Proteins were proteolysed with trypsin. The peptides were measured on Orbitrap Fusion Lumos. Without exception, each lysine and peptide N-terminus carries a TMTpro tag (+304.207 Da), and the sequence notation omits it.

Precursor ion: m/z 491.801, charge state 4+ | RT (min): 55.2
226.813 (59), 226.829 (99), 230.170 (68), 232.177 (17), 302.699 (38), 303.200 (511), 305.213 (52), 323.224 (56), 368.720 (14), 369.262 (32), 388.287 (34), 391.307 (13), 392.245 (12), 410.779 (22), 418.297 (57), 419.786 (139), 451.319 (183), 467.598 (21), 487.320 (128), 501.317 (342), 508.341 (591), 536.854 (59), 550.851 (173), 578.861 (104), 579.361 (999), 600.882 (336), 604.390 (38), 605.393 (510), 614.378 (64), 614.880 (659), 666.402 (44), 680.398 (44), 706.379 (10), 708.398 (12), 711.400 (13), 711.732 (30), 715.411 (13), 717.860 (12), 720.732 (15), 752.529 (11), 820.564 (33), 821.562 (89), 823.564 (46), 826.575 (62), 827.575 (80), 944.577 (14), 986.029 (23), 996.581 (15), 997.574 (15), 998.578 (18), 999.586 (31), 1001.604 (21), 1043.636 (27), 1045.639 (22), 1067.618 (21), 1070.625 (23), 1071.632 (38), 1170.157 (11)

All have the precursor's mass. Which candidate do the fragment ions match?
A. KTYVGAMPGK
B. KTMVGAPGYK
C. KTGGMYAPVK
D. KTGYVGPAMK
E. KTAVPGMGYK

Candidate A, KTYVGAMPGK. b and y ions matched to peaks: 12 for A, 4 for B, 3 for C, 4 for D and 4 for E.

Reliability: 99%
Interpreted peaks:
b5²⁺	579.361
b6²⁺	614.880
y2	508.341
y3²⁺	303.200
y3	605.393
b3²⁺	501.317
y1	451.319
b4²⁺	550.851
b2²⁺	419.786
tag ion	305.213
b7²⁺	680.398
b1²⁺	369.262
b2-H2O²⁺	410.779
y4²⁺	368.720